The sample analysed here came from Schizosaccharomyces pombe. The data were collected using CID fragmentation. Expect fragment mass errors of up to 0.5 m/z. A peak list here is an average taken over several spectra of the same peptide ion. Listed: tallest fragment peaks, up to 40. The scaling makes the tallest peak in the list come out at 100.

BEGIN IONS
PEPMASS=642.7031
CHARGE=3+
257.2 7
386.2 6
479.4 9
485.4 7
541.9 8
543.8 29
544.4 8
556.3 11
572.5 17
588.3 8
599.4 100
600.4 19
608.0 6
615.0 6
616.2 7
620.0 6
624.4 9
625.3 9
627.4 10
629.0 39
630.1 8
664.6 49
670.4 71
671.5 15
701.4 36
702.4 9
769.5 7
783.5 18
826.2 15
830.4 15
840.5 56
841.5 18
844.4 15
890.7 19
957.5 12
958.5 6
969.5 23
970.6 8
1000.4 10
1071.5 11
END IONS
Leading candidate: AGKPVDYLIEGLAPLLEK 99%
Backbone bonds with an ion: 9 of 17
From protein: 6-phosphogluconate dehydrogenase, decarboxylating (SPBC660.16, P78812)
Residues: 80-97
Order not shown by the fragments: A1-K3, P4-L8, P14-L15, E17-K18
Identified fragments:
- b3, 257.2
- b9(2+), 479.4
- y10(2+), 541.9
- b10(2+), 543.8
- b11(2+), 572.5
- y5, 599.4
- y5 isotope, 600.4
- b12-18(2+), 620.0
- b12(2+), 629.0
- b13(2+), 664.6
- y6, 670.4
- y6 isotope, 671.5
- b15(2+), 769.5
- y7, 783.5
- b16(2+), 826.2
- y8, 840.5
- y8 isotope, 841.5
- b8, 844.4
- b17(2+) or y16-18(2+), 890.7
- b9, 957.5
- b9 isotope, 958.5
- y9, 969.5
- y9 isotope, 970.6